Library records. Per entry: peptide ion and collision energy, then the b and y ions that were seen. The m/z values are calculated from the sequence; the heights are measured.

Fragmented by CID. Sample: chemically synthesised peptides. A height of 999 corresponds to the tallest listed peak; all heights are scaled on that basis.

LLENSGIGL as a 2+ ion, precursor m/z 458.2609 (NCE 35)
<pre>
132.102 (38) y1
189.123 (579) y2
227.175 (90) b2
302.207 (122) y3
356.218 (295) b3
359.229 (483) y4
446.261 (429) y5
470.261 (276) b4
557.293 (539) b5
560.304 (191) y6
614.314 (100) b6
689.346 (50) y7
727.398 (999) b7
784.420 (348) b8
802.430 (39) y8
</pre>

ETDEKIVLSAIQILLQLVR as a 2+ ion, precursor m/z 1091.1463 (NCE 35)
<pre>
346.124 (13) b3
387.271 (57) y3
475.167 (125) b4
508.269 (50) b9 2+
515.330 (108) y4
543.787 (14) b10 2+
548.366 (19) y9 2+
583.885 (46) y10 2+
600.330 (111) b11 2+
603.262 (202) b5
627.401 (91) y11 2+
628.414 (360) y5
664.359 (15) b12 2+
716.346 (422) b6
733.477 (50) y13 2+
741.498 (476) y6
777.443 (11) b14 2+
815.415 (365) b7
854.066 (93) y15 2+
854.582 (311) y7
928.499 (325) b8
954.556 (44) b17 2+
976.101 (106) y17 2+
982.641 (400) y8
1015.531 (120) b9
1026.625 (120) y18 2+
1095.725 (102) y9
1166.762 (381) y10
1199.652 (146) b11
1253.794 (999) y11
1327.710 (174) b12
1366.878 (580) y12
1440.794 (175) b13
1465.946 (483) y13
1553.879 (134) b14
1579.031 (122) y14
1666.963 (89) b15
1908.105 (8) b17
</pre>

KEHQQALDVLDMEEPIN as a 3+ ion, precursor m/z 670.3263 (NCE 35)
<pre>
198.106 (2) b3 2+
246.145 (8) y2
258.145 (8) b2
262.135 (8) b4 2+
326.164 (21) b5 2+
343.198 (57) y3
361.683 (5) b6 2+
395.204 (9) b3
418.225 (23) b7 2+
472.240 (13) y4
475.738 (29) b8 2+
523.262 (14) b4
525.272 (56) b9 2+
581.814 (43) b10 2+
601.283 (15) y5
639.328 (53) b11 2+
651.321 (14) b5
704.848 (19) b12 2+
722.358 (10) b6
732.323 (17) y6
769.369 (62) b13 2+
833.891 (428) b14 2+
835.442 (40) b7
847.350 (21) y7
876.417 (5) y15 2+
882.417 (56) b15 2+
938.959 (999) b16 2+
950.469 (42) b8
960.434 (16) y8
1049.537 (4) b9
1059.503 (5) y9
1162.621 (2) b10
1174.530 (6) y10
1277.648 (1) b11
1287.614 (1) y11
1358.651 (1) y12
1537.732 (1) b13
1666.774 (1) b14
</pre>